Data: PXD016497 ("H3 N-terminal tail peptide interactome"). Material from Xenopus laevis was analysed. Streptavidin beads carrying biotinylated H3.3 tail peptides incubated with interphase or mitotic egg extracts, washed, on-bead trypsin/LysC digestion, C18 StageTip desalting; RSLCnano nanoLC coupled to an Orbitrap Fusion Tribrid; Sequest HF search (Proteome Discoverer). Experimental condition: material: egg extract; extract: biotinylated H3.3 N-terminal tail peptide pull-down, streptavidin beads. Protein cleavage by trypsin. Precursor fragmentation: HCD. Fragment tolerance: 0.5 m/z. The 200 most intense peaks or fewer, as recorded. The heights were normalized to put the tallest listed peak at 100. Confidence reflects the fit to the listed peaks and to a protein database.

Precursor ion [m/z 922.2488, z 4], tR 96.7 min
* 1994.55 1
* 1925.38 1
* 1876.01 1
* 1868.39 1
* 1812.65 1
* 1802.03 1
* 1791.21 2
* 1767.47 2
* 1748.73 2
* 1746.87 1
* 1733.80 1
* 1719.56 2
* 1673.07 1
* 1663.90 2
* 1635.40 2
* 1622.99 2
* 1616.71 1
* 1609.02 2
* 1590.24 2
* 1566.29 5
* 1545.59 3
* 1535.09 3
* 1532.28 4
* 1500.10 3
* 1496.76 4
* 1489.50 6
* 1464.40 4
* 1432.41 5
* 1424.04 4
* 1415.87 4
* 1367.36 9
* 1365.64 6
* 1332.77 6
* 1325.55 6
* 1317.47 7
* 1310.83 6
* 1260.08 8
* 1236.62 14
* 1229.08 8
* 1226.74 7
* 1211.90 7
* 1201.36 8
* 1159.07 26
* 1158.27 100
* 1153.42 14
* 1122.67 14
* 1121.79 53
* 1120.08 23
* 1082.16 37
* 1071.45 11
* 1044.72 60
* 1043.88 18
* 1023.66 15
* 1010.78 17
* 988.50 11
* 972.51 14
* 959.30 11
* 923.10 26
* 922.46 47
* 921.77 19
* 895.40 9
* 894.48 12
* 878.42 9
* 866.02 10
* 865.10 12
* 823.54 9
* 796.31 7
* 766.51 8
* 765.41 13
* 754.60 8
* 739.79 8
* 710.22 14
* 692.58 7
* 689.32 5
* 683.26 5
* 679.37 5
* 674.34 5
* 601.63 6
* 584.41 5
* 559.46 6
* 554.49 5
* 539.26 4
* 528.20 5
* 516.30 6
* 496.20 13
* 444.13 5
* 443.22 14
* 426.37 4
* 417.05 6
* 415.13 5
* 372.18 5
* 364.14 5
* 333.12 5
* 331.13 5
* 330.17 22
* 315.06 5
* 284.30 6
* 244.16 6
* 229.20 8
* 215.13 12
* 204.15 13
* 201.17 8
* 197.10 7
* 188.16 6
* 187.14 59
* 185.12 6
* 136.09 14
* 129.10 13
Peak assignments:
y2 204.15
y3 333.12
y4 496.20
y6 710.22
y7 823.54
y8 894.48
y17^2+ 959.30
y18^2+ 988.50
y19^2+ 1023.66
y21^2+ 1121.79
y23^2+ 1236.62
y26^3+ 972.51
y27^3+ 1010.78
y28^2+ 1566.29
y29^3+ 1082.16
y31^3+ 1158.27
b2 215.13
b3 330.17
b4 443.22
b24^2+ 1332.77
b26^2+ 1432.41
y1-H2O 129.10
y3-H2O 315.06
b2-H2O 197.10
a2 187.14
imm. Y 136.09
b4 isotope 444.13
Possible identities:
1) TIDLLTDWEKTKPVAGSLRPEEALQALTIYEGK, firm
Mods: none
Theoretical neutral mass: 3684.9614 Da
Mass error: +1.3 ppm
Share of listed intensity explained: 45%
Bond coverage: 18 of 32
Protein: Cytoplasmic dynein 1 heavy chain 1 (dync1h1.L, A0A1L8F9X9)
Organism: Xenopus laevis
Observed mass: 3684.966 Da
Order not fixed by the main ion series: T1-I2, W8-K10, T11-K12, P13-V14, S17-L24, T28-I29, G32-K33